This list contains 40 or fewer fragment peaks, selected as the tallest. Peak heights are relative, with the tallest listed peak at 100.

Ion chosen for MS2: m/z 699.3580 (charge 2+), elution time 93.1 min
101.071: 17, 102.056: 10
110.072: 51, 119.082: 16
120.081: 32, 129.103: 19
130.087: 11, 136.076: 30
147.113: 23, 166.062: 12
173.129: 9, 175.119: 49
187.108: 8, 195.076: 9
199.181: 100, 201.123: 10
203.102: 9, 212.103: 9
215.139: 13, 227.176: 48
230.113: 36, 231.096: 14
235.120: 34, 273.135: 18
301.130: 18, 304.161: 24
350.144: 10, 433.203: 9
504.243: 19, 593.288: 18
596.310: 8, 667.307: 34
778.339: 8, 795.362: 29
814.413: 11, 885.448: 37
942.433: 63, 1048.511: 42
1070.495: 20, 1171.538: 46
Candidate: LLTQFQYAEER - confident, 99%
Modifications: none; Monoisotopic mass: 1396.6987 Da; Precursor mass error: +2.0 ppm; Explained intensity: 61%; Protein's organism: Caenorhabditis elegans
Fragment ions: 175.12 (y1), 304.16 (y2), 433.20 (y3), 504.24 (y4), 667.31 (y5), 795.36 (y6), 942.43 (y7), 1070.50 (y8), 1171.54 (y9), 227.18 (b2), 778.34 (y6-NH3), 199.18 (a2), 212.10 (int(TQ-H2O)), 215.14 (int(LT)), 230.11 (int(TQ)), 101.07 (imm(Q)), 102.06 (imm(E)), 120.08 (imm(F)), 136.08 (imm(Y))

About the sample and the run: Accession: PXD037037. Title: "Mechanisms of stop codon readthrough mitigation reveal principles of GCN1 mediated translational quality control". Organisms in this study: Caenorhabditis elegans and Homo sapiens. The digesting enzyme was trypsin. How were the spectra acquired? On Q Exactive HF, using HCD.